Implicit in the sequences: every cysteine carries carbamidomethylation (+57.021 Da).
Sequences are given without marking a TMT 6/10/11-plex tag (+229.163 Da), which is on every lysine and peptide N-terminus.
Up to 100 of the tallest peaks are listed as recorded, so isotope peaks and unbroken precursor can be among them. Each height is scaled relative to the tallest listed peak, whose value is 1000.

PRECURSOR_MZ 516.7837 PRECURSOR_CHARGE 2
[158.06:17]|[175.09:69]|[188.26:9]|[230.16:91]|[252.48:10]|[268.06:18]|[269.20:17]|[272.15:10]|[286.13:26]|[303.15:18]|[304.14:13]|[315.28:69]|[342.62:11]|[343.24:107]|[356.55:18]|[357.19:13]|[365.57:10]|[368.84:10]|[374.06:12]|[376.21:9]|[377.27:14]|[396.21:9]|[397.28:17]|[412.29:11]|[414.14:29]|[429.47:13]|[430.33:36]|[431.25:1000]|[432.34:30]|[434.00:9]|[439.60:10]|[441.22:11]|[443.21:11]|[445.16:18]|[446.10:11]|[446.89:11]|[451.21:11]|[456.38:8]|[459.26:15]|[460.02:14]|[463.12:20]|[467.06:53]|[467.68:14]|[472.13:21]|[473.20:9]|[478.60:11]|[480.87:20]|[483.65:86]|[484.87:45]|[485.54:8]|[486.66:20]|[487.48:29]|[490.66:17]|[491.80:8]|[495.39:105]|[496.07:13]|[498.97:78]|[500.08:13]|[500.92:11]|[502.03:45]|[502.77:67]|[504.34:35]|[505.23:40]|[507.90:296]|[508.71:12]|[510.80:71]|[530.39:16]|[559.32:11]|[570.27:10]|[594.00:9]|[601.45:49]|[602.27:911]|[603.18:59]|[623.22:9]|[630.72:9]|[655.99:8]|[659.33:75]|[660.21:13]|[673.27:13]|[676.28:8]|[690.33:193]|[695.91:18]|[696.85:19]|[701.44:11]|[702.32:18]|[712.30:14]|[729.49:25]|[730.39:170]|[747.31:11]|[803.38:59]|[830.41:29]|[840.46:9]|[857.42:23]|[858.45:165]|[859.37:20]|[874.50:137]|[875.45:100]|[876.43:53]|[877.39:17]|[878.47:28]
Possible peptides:
* ISGDGAQR (0.99)
PTMs: only the fixed ones
Formula: C39[13C]4H74N13[15N]O15
Monoisotopic mass: 1031.5563 Da
Precursor mass error: -3.3 ppm
Backbone bonds with an ion: 6 of 7
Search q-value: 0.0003
Specificity: one end was not made by the enzyme
Stretches of unproven order: G3-D4
Assignments: 175.09 (y1+), 431.25 (y4+), 690.33 (y7+), 343.24 (b1+), 430.33 (b2+), 602.27 (b4+), 659.33 (b5+), 730.39 (b6+), 858.45 (b7+), 286.13 (y2-NH3+), 414.14 (y4-NH3+), 315.28 (a1+), 830.41 (a7+), 507.90 (precursor-H2O++), 432.34 (y4+ isotope), 660.21 (b5+ isotope), 859.37 (b7+ isotope)

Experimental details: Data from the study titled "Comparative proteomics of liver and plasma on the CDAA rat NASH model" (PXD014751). Source species: Rattus norvegicus. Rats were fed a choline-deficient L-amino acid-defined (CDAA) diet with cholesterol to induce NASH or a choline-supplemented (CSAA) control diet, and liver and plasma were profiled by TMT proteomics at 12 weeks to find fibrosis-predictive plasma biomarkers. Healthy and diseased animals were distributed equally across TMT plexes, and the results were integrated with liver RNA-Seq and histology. Sample conditions: strain: Han Wistar (RjHan:WI); time: 12 weeks on diet; diet: CDAA and CSAA animals mixed in one TMT plex. For digestion, trypsin was used. The measurements used Orbitrap Fusion Lumos as the mass spectrometer and CID for fragmentation. Fragment masses are of low resolution, good to about 0.5 m/z.